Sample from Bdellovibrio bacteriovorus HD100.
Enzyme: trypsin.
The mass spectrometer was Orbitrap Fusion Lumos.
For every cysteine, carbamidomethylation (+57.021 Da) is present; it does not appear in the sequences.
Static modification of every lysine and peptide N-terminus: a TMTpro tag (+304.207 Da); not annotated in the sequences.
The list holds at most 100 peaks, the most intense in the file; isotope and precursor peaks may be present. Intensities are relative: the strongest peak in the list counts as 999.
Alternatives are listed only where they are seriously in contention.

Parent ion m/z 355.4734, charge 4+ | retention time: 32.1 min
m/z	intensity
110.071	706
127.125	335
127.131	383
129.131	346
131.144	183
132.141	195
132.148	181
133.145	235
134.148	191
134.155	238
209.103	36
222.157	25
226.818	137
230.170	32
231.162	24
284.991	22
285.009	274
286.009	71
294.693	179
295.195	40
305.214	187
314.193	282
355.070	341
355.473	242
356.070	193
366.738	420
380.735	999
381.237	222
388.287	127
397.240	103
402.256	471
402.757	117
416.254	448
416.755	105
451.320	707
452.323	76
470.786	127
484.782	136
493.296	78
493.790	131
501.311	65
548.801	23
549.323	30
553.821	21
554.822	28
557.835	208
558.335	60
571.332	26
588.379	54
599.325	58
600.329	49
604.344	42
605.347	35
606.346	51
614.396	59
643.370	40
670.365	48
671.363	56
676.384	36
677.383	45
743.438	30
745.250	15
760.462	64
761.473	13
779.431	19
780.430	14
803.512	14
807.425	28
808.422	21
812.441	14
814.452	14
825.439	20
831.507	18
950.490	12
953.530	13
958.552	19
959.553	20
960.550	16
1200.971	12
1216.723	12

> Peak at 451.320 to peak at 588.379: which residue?
Measured gap 137.059 versus residue mass 137.059: a match to histidine (H).

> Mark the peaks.
y1	451.320
y2	588.379
y2^2	294.693
b1^2	231.162
b4	760.462
b4^2	380.735
b5	831.507
b5^2	416.254
b6^2	484.782
b2-17	501.311
b3-17	614.396
b4-17	743.438
precursor^4	355.473
int. AH	209.103
imm(H)	110.071
intact tag	305.214
reporter ion	127.125
reporter ion	127.131
reporter ion	129.131
reporter ion	131.144
reporter ion	132.141
reporter ion	132.148
reporter ion	133.145
reporter ion	134.148
reporter ion	134.155
y2^2+i	295.195
b4^2+i	381.237
b5^2+i	416.755
y1+i	452.323

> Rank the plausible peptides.
1. RGLEAHK	high, 95%

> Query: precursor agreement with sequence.
Error -0.4 ppm vs. calculated m/z 355.4735.

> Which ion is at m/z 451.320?
The signal at m/z 451.320 corresponds to y1, namely the last residue (K), charge 1+.